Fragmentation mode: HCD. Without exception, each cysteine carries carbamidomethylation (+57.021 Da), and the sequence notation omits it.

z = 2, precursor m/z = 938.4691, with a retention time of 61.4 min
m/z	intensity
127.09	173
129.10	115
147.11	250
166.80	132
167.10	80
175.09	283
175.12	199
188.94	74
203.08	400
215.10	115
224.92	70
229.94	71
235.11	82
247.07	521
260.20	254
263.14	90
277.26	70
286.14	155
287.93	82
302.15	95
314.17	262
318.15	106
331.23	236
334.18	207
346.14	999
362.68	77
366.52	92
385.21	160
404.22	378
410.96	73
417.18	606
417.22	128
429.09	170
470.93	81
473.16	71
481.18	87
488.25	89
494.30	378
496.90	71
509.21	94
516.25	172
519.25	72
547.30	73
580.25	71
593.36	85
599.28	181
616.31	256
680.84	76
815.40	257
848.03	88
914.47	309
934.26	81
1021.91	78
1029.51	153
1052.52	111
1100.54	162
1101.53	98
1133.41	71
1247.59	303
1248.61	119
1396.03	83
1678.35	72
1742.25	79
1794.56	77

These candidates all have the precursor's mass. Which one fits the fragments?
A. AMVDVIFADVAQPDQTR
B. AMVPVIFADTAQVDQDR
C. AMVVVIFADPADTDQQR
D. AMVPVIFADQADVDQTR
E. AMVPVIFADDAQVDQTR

Answer: A

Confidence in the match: firm
Identified fragments:
a2 175.09
y1 175.12
b2 203.08
internal ADV 286.14
b3 302.15
internal VDV 314.17
internal MVD 346.14
y3 404.22
b4 417.18
a5 488.25
b5 516.25
y4 519.25
y5-NH3 599.28
y5 616.31
y12^2+ 680.84
y7 815.40
y8 914.47
y9 1029.51
y10 1100.54
y11 1247.59